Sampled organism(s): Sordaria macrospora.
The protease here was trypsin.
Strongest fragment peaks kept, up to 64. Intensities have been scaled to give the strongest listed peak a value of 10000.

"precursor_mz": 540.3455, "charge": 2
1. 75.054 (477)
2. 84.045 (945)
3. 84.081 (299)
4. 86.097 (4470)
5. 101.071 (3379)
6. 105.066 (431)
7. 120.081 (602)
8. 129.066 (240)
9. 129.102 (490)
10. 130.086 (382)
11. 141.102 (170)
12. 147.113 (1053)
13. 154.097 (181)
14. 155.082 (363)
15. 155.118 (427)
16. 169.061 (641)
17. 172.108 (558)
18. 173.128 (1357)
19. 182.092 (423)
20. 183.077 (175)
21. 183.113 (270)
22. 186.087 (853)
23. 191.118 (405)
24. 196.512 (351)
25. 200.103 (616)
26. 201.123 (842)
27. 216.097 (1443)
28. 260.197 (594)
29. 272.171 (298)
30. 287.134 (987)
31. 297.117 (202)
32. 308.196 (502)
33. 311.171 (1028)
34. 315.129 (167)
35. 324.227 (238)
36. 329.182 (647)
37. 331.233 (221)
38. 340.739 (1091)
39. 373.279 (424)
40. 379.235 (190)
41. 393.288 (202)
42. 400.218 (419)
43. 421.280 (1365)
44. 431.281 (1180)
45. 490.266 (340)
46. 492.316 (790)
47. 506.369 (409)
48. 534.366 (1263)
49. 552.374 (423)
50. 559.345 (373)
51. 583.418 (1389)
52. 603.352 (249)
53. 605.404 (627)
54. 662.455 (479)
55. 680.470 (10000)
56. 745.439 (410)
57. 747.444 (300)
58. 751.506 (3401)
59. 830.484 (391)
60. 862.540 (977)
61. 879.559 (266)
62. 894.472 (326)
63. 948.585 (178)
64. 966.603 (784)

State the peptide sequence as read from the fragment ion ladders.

Neutral mass 1078.676 Da (precursor m/z 540.3455, 2+).

y series (read from the C-terminus; start 19.018, water plus a proton):
y1 147.113: +128.095 = K
y2 260.197: +113.084 = L/I
y3 373.279: +113.082 = L/I
y5 583.418: +210.139 = a mass that would fit L/I + P
y6 680.470: +97.052 = P
y7 751.506: +71.036 = A
y8 879.559: +128.053 = Q
y9 966.603: +87.044 = S
From the last y ion to the intact peptide (MH+): 113.08 = L/I

b series | from N-terminus | start H+ (1.007):
b2 201.123: +200.116 = a mass that would fit L/I + S, or T + V
b3 329.182: +128.059 = Q
b4 400.218: +71.036 = A

Combined: LSQAP[210.139]LLK. These steps give only the mass of each gap. I and L are not distinguished.

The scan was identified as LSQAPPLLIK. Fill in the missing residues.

The gap of 210.139 is PL, calculated 210.137.
Calculated mass 1078.675 Da; observed 1078.676 Da.

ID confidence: 99%
Marked peaks:
  680.470 y6+
  86.097 imm. L/I
  751.506 y7+
  101.071 imm. Q
  216.097 int SQ
  583.418 y5+
  421.280 int PPLL
  173.128 a2+
  534.366 int PPLLI
  340.739 y6++
  147.113 y1+
  311.171 b3-H2O+
  287.134 int SQA
  862.540 y8-NH3+
  84.045 imm. Q-NH3
  201.123 b2+
  966.603 y9+
  329.182 b3+
  200.103 int QA
  260.197 y2+
  172.108 int QA-CO
  308.196 int PPL
  129.102 y1-H2O+
  373.279 y3+
  400.218 b4+
  130.086 y1-NH3+
  84.081 imm. K-NH3
  183.113 b2-H2O+
  879.559 y8+
  324.227 int PLL
  379.235 int APPL
  948.585 y9-H2O+